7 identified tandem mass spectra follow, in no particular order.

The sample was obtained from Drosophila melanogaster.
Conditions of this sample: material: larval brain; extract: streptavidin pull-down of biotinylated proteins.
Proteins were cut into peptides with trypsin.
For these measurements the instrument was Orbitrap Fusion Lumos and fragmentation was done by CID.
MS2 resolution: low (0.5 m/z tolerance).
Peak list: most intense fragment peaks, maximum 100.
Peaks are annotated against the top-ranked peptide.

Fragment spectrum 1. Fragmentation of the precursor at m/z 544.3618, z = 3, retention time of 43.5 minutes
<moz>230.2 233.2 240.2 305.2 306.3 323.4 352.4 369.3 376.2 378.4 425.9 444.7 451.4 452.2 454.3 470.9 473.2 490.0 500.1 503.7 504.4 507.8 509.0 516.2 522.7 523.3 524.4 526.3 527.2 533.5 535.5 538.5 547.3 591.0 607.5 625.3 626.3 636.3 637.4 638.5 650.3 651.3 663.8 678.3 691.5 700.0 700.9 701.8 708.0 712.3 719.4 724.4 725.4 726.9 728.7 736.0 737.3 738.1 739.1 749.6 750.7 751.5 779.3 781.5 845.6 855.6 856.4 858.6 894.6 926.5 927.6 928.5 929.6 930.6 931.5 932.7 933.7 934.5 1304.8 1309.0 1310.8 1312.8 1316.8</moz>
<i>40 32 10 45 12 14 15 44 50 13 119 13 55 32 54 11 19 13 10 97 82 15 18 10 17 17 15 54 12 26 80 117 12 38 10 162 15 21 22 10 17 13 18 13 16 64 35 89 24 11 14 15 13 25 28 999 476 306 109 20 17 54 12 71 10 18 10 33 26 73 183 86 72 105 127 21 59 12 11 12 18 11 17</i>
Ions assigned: y1 +K(+304.21) 451.4, y3 +SS 625.3, y5 +GV 781.5, y6 +I 894.6, b1 +(+304.21)-K(+304.21) 737.3, b1(2+) 369.3, b2(2+) +I 425.9, b3(2+) +G 454.3, b4(2+) +V 503.7, b6(2+) +SS 591.0, y3 iso1 626.3
Assignment: (+304.21)-K(+304.21)IGVSSK(+304.21)
Confidence in the match: almost certain
Competing matches: none
Precursor error: +2.2 ppm
Share of listed intensity explained: 24%
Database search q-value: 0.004

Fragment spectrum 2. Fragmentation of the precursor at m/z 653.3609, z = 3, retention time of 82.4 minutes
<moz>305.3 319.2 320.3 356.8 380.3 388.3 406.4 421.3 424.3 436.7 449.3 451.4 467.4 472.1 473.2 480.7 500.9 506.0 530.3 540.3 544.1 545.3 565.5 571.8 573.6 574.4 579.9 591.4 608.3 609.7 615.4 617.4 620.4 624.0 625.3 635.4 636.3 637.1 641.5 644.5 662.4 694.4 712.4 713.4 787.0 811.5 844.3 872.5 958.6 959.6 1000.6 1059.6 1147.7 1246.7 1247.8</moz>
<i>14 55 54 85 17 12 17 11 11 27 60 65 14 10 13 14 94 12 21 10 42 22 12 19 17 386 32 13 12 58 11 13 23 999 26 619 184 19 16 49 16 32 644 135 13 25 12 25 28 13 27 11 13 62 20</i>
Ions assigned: y7 712.4, y7(2+) 356.8, y8 +V 811.5, y9 +F 958.6, y10(2+) +Q 544.1, b5 872.5, b5(2+) 436.7, b6 +Q 1000.6, b6(2+) 500.9, b7 +F 1147.7, b7(2+) 574.4, b8 +V 1246.7, b8(2+) 624.0, y7-18 694.4, b3-18 644.5, y7 iso1 713.4, y9 iso1 959.6, b8 iso1 1247.8
Assignment: (+304.21)-IEDPLQFVPAGTNPR
Confidence in the match: almost certain
Competing matches: none
Precursor error: +0.8 ppm
Share of listed intensity explained: 64%
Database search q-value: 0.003

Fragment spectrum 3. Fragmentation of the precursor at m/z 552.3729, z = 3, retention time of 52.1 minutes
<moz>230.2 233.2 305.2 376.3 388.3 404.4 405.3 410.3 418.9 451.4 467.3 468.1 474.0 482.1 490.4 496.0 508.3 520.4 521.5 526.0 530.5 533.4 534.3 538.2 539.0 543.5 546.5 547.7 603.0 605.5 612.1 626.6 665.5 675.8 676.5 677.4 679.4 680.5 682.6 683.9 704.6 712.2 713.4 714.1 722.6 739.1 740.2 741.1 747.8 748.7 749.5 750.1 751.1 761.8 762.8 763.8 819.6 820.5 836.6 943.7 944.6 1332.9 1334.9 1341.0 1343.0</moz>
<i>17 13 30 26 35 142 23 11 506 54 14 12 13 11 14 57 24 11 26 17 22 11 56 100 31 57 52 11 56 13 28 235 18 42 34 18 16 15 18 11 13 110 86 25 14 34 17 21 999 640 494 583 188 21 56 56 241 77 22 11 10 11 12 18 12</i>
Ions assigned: y1 +K(+304.21) 451.4, y4 +GIT 722.6, y5 +P 819.6, y6(2+) +K(+304.21) 626.6, b1 +(+304.21)-V 404.4, b2 +K(+304.21) 836.6, b2(2+) 418.9, b4(2+) +PG 496.0, b6(2+) +IT 603.0, y2-18 534.3, b5-18(2+) 543.5, a1 376.3, parent-18(3+) 546.5, b1 iso1 405.3, y5 iso1 820.5
Assignment: (+304.21)-VK(+304.21)PGITK(+304.21)
Confidence in the match: highly likely
Competing matches: none
Precursor error: +0.3 ppm
Share of listed intensity explained: 29%
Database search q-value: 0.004

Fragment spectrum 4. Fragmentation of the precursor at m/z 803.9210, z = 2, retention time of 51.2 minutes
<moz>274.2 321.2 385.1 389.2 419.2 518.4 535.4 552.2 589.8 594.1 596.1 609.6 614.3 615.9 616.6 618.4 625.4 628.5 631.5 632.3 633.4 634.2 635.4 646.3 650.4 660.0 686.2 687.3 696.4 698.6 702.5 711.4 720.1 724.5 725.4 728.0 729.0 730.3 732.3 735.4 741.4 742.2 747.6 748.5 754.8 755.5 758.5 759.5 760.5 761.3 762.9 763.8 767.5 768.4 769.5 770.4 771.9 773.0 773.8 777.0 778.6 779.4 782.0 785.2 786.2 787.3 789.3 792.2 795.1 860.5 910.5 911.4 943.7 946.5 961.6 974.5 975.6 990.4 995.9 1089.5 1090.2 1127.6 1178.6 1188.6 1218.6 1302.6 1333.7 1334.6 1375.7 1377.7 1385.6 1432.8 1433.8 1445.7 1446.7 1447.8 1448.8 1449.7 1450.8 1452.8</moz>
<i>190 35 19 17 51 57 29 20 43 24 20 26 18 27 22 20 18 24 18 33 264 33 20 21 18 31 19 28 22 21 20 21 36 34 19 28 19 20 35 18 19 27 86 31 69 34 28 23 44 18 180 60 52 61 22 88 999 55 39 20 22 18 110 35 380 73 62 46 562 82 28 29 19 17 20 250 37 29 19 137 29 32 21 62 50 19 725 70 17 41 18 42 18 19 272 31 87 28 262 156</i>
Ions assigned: y2 +VR 274.2, y3 +D 389.2, y5 +QE 646.3, y8 +NIT 974.5, y9 +D 1089.5, y10 +V 1188.6, b1 +(+304.21)-N 419.2, b3 +VD 633.4, b6 +NIT 961.6, b8 +QE 1218.6, b9 +D 1333.7, b10 +V 1432.8, b4 or y6 747.6, y7 or b5 860.5, parent-18(2+) 795.1, b3 iso1 634.2, y8 iso1 975.6, b9 iso1 1334.6, b10 iso1 1433.8
Assignment: (+304.21)-NVDNITQEDVR
Confidence in the match: almost certain
Competing matches: none
Precursor error: -0.5 ppm
Share of listed intensity explained: 37%
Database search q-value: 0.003

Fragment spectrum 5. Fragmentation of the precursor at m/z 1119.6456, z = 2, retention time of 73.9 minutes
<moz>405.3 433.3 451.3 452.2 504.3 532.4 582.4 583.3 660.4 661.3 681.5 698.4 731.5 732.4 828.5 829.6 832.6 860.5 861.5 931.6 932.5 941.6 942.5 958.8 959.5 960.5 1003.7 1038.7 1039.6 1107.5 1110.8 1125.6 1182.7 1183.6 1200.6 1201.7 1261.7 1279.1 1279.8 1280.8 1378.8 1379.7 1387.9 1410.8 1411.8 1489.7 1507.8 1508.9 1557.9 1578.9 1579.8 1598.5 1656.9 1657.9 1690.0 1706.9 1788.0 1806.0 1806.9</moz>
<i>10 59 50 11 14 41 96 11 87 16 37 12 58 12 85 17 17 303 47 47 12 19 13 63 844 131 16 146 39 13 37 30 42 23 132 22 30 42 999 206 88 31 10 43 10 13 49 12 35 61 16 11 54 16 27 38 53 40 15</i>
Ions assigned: y1 +K(+304.21) 451.3, y2 +M 582.4, y3 +V 681.5, y4 +F 828.5, y6 +PI 1038.7, y7 +S 1125.6, y9 +PG 1279.8, y10 +V 1378.8, y11 +E 1507.8, y12 +A 1578.9, y13 +Q 1706.9, y14 +V 1806.0, b2 +(+304.21)-QV 532.4, b3 +Q 660.4, b4 +A 731.5, b5 +E 860.5, b6 +V 959.5, b9 +PGS 1200.6, b11 +PI 1410.8, b12 +F 1557.9, b13 +V 1656.9, b14 +M 1788.0, y9-18 1261.7, y13-17 1690.0, a6 931.6, parent-18(2+) 1110.8, y1 iso1 452.2, y2 iso1 583.3, b3 iso1 661.3, b4 iso1 732.4, y4 iso1 829.6, b5 iso1 861.5, b6 iso1 960.5, b9 iso1 1201.7, y9 iso1 1280.8, y10 iso1 1379.7, b11 iso1 1411.8, y11 iso1 1508.9, y12 iso1 1579.8, b13 iso1 1657.9, y14 iso1 1806.9
Assignment: (+304.21)-QVQAEVPGSPIFVMK(+304.21)
Confidence in the match: almost certain
Competing matches: none
Precursor error: +1.2 ppm
Share of listed intensity explained: 91%
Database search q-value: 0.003

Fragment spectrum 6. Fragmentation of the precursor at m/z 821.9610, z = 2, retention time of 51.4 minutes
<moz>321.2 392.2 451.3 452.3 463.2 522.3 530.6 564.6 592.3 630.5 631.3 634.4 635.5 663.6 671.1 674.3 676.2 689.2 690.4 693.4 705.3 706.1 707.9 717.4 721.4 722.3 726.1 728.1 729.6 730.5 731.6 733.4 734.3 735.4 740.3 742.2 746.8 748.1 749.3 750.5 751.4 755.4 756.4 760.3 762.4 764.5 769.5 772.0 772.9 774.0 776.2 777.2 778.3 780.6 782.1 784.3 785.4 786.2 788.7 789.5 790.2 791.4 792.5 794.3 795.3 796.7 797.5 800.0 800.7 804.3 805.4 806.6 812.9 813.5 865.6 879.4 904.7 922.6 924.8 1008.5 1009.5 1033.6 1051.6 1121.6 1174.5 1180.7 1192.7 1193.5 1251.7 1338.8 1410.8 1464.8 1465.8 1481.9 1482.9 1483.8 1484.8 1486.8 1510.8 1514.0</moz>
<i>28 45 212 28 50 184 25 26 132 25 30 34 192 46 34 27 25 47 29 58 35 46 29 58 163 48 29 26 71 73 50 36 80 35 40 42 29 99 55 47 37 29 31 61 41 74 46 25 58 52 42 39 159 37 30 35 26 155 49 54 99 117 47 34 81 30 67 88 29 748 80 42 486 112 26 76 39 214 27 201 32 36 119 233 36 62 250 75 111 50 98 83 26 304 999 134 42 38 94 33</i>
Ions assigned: y1 +K(+304.21) 451.3, y2 +A 522.3, y3 +L 635.5, y4 +E 764.5, y5 +T 865.6, y6 +G 922.6, y7 +E 1051.6, y8 +E 1180.7, y9 +A 1251.7, b1 +(+304.21)-S 392.2, b2 +A 463.2, b3 +E 592.3, b4 +E 721.4, b5 +G 778.3, b6 +T 879.4, b7 +E 1008.5, b8 +L 1121.6, b9 +A 1192.7, y7-18 1033.6, b9-18 1174.5, a4 693.4, parent-18(2+) 812.9, y1 iso1 452.3, b4 iso1 722.3, b7 iso1 1009.5, b9 iso1 1193.5
Assignment: (+304.21)-SAEEGTELAK(+304.21)
Confidence in the match: almost certain
Competing matches: none
Precursor error: +0.2 ppm
Share of listed intensity explained: 37%
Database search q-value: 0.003

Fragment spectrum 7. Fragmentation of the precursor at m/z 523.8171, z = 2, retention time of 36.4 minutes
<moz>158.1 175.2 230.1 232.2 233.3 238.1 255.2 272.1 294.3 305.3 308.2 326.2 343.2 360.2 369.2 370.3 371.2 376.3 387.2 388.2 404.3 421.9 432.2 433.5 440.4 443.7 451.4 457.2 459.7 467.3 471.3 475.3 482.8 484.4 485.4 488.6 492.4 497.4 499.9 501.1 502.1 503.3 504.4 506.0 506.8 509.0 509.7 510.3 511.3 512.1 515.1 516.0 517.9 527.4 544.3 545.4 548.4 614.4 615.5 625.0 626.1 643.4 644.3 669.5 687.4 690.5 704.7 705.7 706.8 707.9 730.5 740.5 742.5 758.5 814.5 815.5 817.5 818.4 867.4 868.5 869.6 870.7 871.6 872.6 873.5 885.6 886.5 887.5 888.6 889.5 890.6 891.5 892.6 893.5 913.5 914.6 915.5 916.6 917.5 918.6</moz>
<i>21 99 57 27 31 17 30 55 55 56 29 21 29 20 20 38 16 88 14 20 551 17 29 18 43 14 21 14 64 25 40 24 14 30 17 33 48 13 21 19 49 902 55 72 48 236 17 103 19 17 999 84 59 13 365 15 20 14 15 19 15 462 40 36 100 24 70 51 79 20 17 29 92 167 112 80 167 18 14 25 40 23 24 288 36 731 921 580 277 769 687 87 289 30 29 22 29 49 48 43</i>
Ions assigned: y1 +R 175.2, y3 +AN 360.2, y5 +PS 544.3, y6 +V 643.4, b1 +(+304.21)-V 404.3, b2 +V 503.3, b4 +PS 687.4, b5 +A 758.5, b6 +N 872.6, y1-17 158.1, y3-17 343.2, b4-18 669.5, b5-18 740.5, a1 376.3, a2 475.3, parent-18(2+) 515.1, b2 iso1 504.4, y5 iso1 545.4, y6 iso1 644.3, b6 iso1 873.5
Assignment: (+304.21)-VVPSANR
Confidence in the match: highly likely
Competing matches: none
Precursor error: -0.8 ppm
Share of listed intensity explained: 37%
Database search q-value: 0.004